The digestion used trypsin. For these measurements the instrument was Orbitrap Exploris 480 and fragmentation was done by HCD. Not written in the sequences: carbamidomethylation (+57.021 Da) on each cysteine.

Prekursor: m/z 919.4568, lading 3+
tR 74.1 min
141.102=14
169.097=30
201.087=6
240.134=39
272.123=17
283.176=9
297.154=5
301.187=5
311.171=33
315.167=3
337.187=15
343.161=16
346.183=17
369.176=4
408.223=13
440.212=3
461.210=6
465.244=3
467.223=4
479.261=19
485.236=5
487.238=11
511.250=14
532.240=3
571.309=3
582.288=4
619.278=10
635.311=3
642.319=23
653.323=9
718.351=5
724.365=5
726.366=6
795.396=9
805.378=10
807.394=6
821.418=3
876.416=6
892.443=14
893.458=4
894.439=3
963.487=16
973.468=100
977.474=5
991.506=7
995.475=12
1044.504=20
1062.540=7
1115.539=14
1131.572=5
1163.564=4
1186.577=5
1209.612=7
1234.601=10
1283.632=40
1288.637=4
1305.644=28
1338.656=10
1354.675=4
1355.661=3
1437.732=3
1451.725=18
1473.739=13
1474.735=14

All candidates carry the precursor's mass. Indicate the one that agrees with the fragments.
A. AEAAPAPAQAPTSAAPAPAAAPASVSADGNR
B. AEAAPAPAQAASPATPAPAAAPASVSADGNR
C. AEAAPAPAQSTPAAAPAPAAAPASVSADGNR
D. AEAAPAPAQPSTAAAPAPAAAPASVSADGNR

C. Counting the matched b and y ions gives 27 for A, 25 for B, 29 for C and 27 for D.

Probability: 99%
Fragment annotation: y3+ = 346.183 | y4+ = 461.210 | y5+ = 532.240 | y6+ = 619.278 | y7+ = 718.351 | y8+ = 805.378 | y9+ = 876.416 | y10+ = 973.468 | y10++ = 487.238 | y11+ = 1044.504 | y12+ = 1115.539 | y13+ = 1186.577 | y14+ = 1283.632 | y14++ = 642.319 | y15+ = 1354.675 | y16+ = 1451.725 | y16++ = 726.366 | b2+ = 201.087 | b3+ = 272.123 | b4+ = 343.161 | b5+ = 440.212 | b6+ = 511.250 | b9+ = 807.394 | b10+ = 894.439 | b11+ = 995.475 | b13+ = 1163.564 | b14+ = 1234.601 | b15+ = 1305.644 | b17+ = 1473.739 | b11-H2O+ = 977.474 | a4+ = 315.167 | int. AP-CO = 141.102 | int. AP = 169.097 | int. AAP = 240.134 | int. PAQ = 297.154 | int. AAPA = 311.171 | int. APAP = 337.187 | int. EAAP = 369.176 | int. PAAAP = 408.223 | int. PAPAQ = 465.244 | int. PAAAPA = 479.261 | int. PAQST = 485.236 | int. PAQSTP = 582.288 | b17+ isotope = 1474.735